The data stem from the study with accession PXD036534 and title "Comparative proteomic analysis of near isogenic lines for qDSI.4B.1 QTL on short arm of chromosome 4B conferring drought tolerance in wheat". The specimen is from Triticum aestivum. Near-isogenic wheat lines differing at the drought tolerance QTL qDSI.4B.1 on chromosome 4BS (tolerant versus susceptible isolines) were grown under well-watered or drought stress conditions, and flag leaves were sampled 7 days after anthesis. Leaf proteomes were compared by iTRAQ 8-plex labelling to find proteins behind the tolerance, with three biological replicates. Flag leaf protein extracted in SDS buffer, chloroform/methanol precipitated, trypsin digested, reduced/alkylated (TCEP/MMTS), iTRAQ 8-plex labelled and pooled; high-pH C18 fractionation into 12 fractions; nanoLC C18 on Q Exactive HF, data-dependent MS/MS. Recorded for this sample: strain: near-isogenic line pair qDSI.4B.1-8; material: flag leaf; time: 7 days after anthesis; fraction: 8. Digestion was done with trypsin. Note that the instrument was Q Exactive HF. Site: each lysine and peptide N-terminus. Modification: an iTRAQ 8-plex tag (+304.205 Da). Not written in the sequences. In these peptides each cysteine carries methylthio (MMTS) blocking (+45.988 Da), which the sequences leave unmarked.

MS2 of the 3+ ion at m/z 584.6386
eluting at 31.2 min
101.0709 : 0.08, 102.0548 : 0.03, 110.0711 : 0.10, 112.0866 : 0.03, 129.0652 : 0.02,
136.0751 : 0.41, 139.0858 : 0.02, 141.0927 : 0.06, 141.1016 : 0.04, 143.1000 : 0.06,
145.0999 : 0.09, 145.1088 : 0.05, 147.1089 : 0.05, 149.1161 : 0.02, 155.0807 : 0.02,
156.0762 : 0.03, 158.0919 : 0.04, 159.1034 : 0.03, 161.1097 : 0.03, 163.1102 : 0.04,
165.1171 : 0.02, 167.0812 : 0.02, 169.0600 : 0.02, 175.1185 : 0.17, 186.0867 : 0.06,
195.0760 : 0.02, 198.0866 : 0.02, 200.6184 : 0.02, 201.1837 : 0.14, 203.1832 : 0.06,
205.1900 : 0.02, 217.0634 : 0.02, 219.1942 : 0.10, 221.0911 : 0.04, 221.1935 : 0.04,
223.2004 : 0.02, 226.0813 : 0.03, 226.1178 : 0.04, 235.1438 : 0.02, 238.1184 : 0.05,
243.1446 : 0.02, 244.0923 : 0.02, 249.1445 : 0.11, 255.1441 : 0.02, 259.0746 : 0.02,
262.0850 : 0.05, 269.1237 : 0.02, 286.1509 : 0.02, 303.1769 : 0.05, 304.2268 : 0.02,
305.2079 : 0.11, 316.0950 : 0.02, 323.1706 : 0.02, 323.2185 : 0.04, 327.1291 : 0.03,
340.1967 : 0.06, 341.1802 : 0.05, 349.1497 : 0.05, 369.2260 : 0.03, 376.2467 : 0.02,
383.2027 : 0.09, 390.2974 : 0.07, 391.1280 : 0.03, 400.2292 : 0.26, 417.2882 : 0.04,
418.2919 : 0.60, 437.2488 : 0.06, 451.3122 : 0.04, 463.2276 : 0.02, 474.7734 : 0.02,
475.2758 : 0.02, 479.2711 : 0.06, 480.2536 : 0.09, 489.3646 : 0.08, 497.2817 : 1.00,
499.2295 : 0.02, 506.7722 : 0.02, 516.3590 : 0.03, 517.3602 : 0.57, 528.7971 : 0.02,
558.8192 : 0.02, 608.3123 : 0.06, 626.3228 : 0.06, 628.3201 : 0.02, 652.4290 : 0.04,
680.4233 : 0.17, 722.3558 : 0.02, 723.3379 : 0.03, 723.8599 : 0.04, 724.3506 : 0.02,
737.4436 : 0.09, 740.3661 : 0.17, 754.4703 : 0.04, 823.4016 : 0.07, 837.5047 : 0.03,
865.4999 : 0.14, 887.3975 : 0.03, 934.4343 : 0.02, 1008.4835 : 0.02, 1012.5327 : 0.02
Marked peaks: 101.0709: immonium Q, 102.0548: immonium E, 112.0866: immonium R-NH3, 129.0652: int(GA), 136.0751: immonium Y, 155.0807: int(PG), 158.0919: y1-NH3, 175.1185: y1, 186.0867: int(GQ), 200.6184: y4^2, 221.0911: int(YG), 226.0813: int(NE-H2O), 226.1178: int(PGA), 244.0923: int(NE), 249.1445: y5^2, 262.0850: int(M(+15.99)N), 286.1509: y3-NH3, 303.1769: y3, 323.1706: int(PPGA), 349.1497: int(YGQ), 383.2027: y4-NH3, 390.2974: a1, 391.1280: int(M(+15.99)NE), 400.2292: y4, 418.2919: b1, 480.2536: y5-NH3, 489.3646: a2, 497.2817: y5, 499.2295: y9-H2O^2, 517.3602: b2, 608.3123: y6-H2O, 626.3228: y6, 652.4290: a3, 680.4233: b3, 722.3558: y7-H2O, 723.3379: y7-NH3, 737.4436: b4, 740.3661: y7, 823.4016: y8-CH4SO, 837.5047: a5, 865.4999: b5, 887.3975: y8, 1008.4835: y10-CH4SO, 1012.5327: b6
Possible sequences:
  LVYGQM(+15.99)NEPPGAR	firm, 99%
Modified residues: oxidation on M6 | Chemical formula: C69[13C]7H122N21[15N]O23S | Monoisotopic mass: 1750.8979 Da | Error: -2.2 ppm | Cleavages seen: 11 of 12 | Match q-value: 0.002 | Neutral mass: 1750.894 Da